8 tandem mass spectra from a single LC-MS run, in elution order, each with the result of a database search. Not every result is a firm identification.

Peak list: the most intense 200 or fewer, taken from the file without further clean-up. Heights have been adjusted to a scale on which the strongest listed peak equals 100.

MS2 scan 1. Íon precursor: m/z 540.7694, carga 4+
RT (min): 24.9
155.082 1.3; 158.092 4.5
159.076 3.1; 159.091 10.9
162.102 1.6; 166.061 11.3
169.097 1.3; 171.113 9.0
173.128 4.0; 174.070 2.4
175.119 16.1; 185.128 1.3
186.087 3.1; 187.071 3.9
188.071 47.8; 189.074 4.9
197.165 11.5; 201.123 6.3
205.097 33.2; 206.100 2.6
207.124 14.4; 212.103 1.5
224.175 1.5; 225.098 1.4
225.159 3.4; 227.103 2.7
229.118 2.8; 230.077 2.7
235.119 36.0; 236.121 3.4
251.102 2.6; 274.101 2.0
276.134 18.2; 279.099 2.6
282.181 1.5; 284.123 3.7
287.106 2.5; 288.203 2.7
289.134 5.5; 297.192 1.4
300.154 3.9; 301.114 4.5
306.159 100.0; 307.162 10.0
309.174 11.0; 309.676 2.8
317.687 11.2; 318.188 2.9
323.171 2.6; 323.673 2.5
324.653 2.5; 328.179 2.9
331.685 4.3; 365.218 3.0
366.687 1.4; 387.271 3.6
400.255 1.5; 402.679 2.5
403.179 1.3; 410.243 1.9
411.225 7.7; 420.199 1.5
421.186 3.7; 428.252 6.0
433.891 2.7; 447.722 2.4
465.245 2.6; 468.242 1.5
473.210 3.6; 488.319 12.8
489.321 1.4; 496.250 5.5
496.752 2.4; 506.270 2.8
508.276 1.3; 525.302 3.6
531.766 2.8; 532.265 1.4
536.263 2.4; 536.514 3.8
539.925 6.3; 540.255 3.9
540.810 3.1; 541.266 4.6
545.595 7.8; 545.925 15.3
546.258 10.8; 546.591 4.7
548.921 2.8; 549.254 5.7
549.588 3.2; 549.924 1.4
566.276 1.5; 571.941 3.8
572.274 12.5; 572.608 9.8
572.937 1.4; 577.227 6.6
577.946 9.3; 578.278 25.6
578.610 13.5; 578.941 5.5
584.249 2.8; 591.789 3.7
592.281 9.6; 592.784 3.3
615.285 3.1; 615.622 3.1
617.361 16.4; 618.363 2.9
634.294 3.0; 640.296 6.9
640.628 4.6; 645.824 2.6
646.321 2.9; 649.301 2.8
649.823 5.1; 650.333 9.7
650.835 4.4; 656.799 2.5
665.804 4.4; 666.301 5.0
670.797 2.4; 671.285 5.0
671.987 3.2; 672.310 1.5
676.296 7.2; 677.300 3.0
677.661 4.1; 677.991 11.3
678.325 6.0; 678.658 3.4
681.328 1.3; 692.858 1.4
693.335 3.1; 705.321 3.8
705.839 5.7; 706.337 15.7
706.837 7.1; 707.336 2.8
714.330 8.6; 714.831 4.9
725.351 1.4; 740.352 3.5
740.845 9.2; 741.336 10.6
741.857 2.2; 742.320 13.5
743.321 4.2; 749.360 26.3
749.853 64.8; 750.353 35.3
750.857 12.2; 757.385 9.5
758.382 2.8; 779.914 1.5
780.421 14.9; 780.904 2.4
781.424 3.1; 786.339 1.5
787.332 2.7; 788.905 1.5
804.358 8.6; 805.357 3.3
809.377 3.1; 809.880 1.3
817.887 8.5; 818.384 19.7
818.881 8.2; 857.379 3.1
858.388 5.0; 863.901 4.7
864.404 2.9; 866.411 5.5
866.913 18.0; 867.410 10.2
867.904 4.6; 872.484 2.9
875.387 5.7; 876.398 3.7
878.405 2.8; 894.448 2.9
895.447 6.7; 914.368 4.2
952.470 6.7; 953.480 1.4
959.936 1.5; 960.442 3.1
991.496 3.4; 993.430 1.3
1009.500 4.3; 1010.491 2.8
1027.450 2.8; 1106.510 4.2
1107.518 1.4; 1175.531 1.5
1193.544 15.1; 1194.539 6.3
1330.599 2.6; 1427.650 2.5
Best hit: KLGEPHSIDRLGDASYN[+0.9840]MR
Posterior probability: 0.99
Fragment matches:
mz,ion
158.092,y1-17
159.076,AS internal
171.113,LG internal
173.128,SI-28 internal
175.119,y1
187.071,GE internal
201.123,SI internal
207.124,PH-28 internal
224.175,b2-18
225.098,HS internal
225.159,b2-17
227.103,EP internal
229.118,ID internal
235.119,PH internal
236.121,PH internal+i
251.102,SY internal
279.099,YN[+0.9840] internal
282.181,b3-17
284.123,GEP internal
289.134,y2-17
300.154,LGE internal
306.159,y2
307.162,y2+i
323.171,b6-17^2
331.685,b6^2
366.687,b7-17^2
400.255,a4
403.179,y3-18
410.243,b4-18
411.225,b4-17
421.186,y3
428.252,b4
508.276,b5-17
525.302,b5
536.263,prec-18^4
536.514,prec-17^4
545.925,y14^3
546.258,y14^3+i
546.591,y14^3+2i
578.278,y15^3
578.610,y15^3+i
578.941,y15^3+2i
584.249,y4
592.281,y10^2
592.784,y10^2+i
640.296,y17^3
640.628,y17^3+i
671.285,y5
677.991,y18^3
678.325,y18^3+i
678.658,y18^3+2i
706.337,y12^2
706.837,y12^2+i
707.336,y12^2+2i
740.845,y13-18^2
741.336,y13-17^2
742.320,y6
743.321,y6+i
749.853,y13^2
750.353,y13^2+i
750.857,y13^2+2i
779.914,b15-18^2
788.905,b15^2
809.377,y14-18^2
809.880,y14-18^2+i
818.384,y14^2
818.881,y14^2+i
858.388,y15-17^2
866.913,y15^2
867.410,y15^2+i
867.904,y15^2+2i
914.368,y8
959.936,y17^2
960.442,y17^2+i
1027.450,y9

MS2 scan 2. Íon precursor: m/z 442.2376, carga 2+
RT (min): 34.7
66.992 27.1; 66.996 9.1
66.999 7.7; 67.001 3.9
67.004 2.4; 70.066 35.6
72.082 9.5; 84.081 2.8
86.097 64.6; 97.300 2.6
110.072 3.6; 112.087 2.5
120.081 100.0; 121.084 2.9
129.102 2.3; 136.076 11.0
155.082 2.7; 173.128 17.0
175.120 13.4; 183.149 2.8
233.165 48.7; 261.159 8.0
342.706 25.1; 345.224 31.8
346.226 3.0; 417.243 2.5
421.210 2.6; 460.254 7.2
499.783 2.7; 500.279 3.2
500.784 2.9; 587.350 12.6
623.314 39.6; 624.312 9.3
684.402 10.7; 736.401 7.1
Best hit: IFYDVAR
Posterior probability: 0.90
Fragment matches:
mz,ion
72.082,imm(V)
86.097,imm(L/I)
112.087,imm(R-17)
120.081,imm(F)
121.084,imm(F)+i
136.076,imm(Y)
175.120,y1
233.165,a2
261.159,b2
345.224,y3
346.226,y3+i
460.254,y4
623.314,y5
624.312,y5+i

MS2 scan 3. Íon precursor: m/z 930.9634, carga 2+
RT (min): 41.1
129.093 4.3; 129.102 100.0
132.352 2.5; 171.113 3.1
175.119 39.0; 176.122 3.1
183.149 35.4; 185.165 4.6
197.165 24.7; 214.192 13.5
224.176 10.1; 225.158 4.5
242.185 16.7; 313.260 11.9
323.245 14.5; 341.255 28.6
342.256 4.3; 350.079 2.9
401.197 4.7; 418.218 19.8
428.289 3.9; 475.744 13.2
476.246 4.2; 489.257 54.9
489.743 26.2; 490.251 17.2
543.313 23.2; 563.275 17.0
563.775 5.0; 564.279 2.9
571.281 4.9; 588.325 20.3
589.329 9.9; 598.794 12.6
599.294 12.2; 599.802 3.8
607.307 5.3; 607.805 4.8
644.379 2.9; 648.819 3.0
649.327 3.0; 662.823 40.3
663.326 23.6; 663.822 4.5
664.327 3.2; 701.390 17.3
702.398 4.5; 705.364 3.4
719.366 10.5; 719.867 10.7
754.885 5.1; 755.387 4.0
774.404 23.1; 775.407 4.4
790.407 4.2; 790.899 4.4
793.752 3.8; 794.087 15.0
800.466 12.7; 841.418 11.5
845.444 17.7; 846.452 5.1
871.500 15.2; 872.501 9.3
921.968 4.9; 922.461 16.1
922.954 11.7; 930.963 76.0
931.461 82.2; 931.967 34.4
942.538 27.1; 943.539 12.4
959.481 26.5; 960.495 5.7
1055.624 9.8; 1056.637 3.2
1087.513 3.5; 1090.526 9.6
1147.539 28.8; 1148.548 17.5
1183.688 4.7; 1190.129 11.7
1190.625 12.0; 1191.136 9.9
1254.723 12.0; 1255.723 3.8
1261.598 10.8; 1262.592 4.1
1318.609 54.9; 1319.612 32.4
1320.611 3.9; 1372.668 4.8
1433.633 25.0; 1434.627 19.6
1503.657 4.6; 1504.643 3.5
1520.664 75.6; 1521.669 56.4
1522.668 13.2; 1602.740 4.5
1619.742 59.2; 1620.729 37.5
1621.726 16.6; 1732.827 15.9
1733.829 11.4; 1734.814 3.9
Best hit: no confident match

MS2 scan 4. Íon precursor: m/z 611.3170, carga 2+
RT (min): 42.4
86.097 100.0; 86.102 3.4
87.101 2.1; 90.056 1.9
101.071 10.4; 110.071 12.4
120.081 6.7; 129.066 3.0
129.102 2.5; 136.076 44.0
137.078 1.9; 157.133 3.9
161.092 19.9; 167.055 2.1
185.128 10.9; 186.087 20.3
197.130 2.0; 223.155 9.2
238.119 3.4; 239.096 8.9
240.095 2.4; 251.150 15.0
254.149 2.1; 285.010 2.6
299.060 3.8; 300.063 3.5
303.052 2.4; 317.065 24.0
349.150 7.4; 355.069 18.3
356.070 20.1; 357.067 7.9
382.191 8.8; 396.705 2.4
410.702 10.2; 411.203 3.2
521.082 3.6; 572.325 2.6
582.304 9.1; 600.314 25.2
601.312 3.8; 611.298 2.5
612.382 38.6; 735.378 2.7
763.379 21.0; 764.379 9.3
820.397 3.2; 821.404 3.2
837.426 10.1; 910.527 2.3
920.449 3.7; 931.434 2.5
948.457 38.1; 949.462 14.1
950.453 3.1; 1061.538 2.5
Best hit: HITTFYGQLAA
Posterior probability: 0.99
Fragment matches:
mz,ion
86.097,imm(L/I)
87.101,imm(L/I)+i
90.056,y1
101.071,imm(Q)
110.071,imm(H)
120.081,imm(F)
136.076,imm(Y)
137.078,imm(Y)+i
157.133,LA-28 internal
161.092,y2
185.128,LA internal
186.087,GQ internal
223.155,a2
251.150,b2
349.150,YGQ internal
382.191,b6^2
410.702,b7^2
411.203,b7^2+i
582.304,b5-18
600.314,b5
601.312,b5+i
735.378,a6
763.379,b6
764.379,b6+i
820.397,b7
821.404,b7+i
931.434,b8-17
948.457,b8
949.462,b8+i
1061.538,b9

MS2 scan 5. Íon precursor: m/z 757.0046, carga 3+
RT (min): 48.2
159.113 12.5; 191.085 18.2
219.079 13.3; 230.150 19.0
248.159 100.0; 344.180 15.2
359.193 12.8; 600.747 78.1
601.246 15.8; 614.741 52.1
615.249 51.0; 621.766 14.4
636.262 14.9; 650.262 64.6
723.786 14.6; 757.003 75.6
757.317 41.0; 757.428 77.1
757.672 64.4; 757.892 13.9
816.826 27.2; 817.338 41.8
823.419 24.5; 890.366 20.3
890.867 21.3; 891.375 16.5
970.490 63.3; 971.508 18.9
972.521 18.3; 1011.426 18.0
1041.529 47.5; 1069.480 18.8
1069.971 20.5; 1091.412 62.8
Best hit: MSGN[+0.9840]GREWGDHAFGEFLETK
Posterior probability: 0.75
Fragment matches:
mz,ion
191.085,a2
219.079,b2
230.150,y2-18
248.159,y2
344.180,LET internal
359.193,y3-18
614.741,b11^2
650.262,b12^2
723.786,b13^2
757.003,prec^3
816.826,b15^2
823.419,y7
890.366,b16^2
890.867,b16^2+i
891.375,b16^2+2i
970.490,y8
1011.426,b18^2
1041.529,y9
1069.480,y19^2
1091.412,b10

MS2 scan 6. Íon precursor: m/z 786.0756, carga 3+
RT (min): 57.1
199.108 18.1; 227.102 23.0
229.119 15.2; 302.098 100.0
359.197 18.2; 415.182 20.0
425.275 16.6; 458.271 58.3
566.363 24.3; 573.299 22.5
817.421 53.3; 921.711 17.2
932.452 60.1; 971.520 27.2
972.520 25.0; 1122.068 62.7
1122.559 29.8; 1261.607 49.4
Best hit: IN[+0.9840]GEPTLLQKETVDLMDVSPR
Posterior probability: 0.90
Fragment matches:
mz,ion
199.108,PT internal
227.102,EP internal
229.119,b2
302.098,N[+0.9840]GE internal
415.182,b4
425.275,PTLL internal
458.271,y4
573.299,y5
817.421,y7
932.452,y8
971.520,y17^2
1122.068,y20^2
1261.607,y11

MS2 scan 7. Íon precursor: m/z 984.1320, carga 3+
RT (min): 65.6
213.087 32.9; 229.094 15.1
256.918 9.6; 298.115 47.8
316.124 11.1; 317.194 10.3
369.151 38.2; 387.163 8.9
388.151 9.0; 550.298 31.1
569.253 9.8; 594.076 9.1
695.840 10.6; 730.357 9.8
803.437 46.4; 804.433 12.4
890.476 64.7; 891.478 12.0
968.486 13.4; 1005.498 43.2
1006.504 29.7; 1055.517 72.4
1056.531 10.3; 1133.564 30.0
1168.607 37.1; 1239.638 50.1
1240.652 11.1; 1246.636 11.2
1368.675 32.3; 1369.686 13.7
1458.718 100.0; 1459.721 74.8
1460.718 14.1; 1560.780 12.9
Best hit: [+43.0058]-ANSASANDLYNNLTPDLQDSPGVVFER
Posterior probability: 0.40
Fragment matches:
mz,ion
213.087,PD internal
229.094,b2
298.115,b3-18
316.124,b3
369.151,b4-18
387.163,b4
550.298,y4
569.253,PDLQD internal
803.437,y7
890.476,y8
891.478,y8+i
1005.498,y9
1006.504,y9+i
1133.564,y10
1246.636,y11
1458.718,y13
1459.721,y13+i
1460.718,y13+2i

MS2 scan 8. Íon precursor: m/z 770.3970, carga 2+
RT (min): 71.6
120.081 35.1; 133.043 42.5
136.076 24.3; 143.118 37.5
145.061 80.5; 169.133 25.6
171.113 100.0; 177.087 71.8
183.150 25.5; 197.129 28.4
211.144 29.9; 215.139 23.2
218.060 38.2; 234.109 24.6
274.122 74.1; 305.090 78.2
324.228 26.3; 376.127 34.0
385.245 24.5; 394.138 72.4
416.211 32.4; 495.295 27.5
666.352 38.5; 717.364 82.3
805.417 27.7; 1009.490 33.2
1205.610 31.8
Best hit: AVLTGAFYPILC[+57.0215]GSA
Posterior probability: 0.90
Fragment matches:
mz,ion
120.081,imm(F)
133.043,imm(C(cam))
136.076,imm(Y)
143.118,a2
145.061,GS internal
171.113,b2
177.087,y2
183.150,PI-28 internal
197.129,LT-18 internal
211.144,PI internal
215.139,LT internal
218.060,C[+57.0215]G internal
234.109,y3
274.122,LC[+57.0215] internal
305.090,C[+57.0215]GS internal
324.228,PIL internal
376.127,y4-18
385.245,b4
394.138,y4
495.295,b6-18
717.364,y7
805.417,b8-18
1009.490,y9-18

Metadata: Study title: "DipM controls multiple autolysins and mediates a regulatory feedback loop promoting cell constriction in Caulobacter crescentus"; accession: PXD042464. The sample was taken from Caulobacter vibrioides. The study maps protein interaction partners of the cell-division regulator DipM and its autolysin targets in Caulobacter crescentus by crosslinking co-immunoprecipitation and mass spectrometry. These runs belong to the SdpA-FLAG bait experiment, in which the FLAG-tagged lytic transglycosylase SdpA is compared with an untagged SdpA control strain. Experimental condition: strain: NA1000 derivative; material: cells; extract: anti-FLAG co-immunoprecipitation after formaldehyde crosslinking. Digestion of the proteins employed trypsin. Instrument and fragmentation method: Q Exactive Plus, HCD.